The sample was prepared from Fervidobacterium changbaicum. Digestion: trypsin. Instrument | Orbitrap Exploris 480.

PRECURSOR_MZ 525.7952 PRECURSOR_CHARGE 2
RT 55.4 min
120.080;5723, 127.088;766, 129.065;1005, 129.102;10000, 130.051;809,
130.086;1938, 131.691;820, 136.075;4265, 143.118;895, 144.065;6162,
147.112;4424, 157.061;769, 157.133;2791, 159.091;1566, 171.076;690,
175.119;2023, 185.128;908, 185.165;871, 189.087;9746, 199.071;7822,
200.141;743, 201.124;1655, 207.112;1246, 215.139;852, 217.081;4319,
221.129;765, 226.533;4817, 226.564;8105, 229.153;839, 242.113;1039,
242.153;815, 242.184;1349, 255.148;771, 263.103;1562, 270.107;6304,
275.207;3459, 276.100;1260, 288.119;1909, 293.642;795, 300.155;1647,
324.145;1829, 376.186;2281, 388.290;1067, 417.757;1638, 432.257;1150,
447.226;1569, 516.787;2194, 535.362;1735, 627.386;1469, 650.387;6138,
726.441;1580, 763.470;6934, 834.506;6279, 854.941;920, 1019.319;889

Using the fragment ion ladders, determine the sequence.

The neutral mass calculated from the precursor m/z 525.7952 and charge 2+ is 1049.576 Da.

y series read C-terminus first; origin at water plus a proton (19.018):
y1 147.112: +128.094 = K
y2 275.207: +128.095 = K
y3 388.290: +113.083 = L/I
y4 535.362: +147.072 = F
y5 650.387: +115.025 = D
y6 763.470: +113.083 = L/I
y7 834.506: +71.036 = A
Gap between the last y ion and the whole peptide (MH+): 216.08 = a mass that would fit D + T, or E + S

From a start of one proton (1.007), the b ions read from the N-terminal end:
b2 217.081: +216.074 = a mass that would fit D + T, or E + S
b3 288.119: +71.038 = A

Partial sequence: (216.074 Da)ALDFLKK. Each L may be isoleucine.

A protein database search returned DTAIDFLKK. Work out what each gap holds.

The gap of 216.074 is DT, calculated 216.075.
Peptide mass: 1049.576 Da (calculated).

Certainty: confident
Annotation: y1-H2O (129.102), a2 (189.087), b2-H2O (199.071), y6 (763.470), b3-H2O (270.107), y7 (834.506), y5 (650.387), immonium F (120.080), y1 (147.112), b2 (217.081), y2 (275.207), AI-CO internal (157.133), IDF internal (376.186), precursor-H2O(2+) (516.787), y1-NH3 (130.086), b3 (288.119), y4 (535.362), AID internal (300.155), y7(2+) (417.757), AIDF internal (447.226), DF internal (263.103), LK internal (242.184), y3 (388.290), AI internal (185.128)